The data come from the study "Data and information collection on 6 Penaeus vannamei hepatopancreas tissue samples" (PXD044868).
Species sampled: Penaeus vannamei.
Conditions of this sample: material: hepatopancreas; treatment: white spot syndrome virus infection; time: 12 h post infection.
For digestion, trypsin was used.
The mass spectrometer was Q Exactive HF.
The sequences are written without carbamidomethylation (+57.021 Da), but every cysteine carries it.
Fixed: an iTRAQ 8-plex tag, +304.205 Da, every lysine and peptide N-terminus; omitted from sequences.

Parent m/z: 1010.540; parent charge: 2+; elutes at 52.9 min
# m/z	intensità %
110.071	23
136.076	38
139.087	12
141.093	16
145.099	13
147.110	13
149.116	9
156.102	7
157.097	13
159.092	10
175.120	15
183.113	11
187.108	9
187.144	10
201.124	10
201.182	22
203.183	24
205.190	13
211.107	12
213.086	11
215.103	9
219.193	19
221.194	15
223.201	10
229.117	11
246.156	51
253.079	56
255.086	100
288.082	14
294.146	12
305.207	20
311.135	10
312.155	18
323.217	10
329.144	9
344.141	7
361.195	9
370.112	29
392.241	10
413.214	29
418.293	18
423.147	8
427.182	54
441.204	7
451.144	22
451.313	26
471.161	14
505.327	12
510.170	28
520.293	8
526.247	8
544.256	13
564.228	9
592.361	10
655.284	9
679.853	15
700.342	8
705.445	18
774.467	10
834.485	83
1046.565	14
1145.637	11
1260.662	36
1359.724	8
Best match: SISIEPDVDVEVTIAE [99%]
Elemental formula: C81[13C]7H146N19[15N]O33; Calculated mass: 2019.0566 Da; Share of listed intensity explained: 17%; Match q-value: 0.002; Species: Penaeus vannamei; Cleavage: one end was not made by the enzyme
Assigned peaks: 834.485 = b5 | 1260.662 = b9 | 705.445 = b4 | 1046.565 = b7 | 505.327 = b2 | 1145.637 = b8 | 592.361 = b3 | 392.241 = b1 | 1359.724 = b10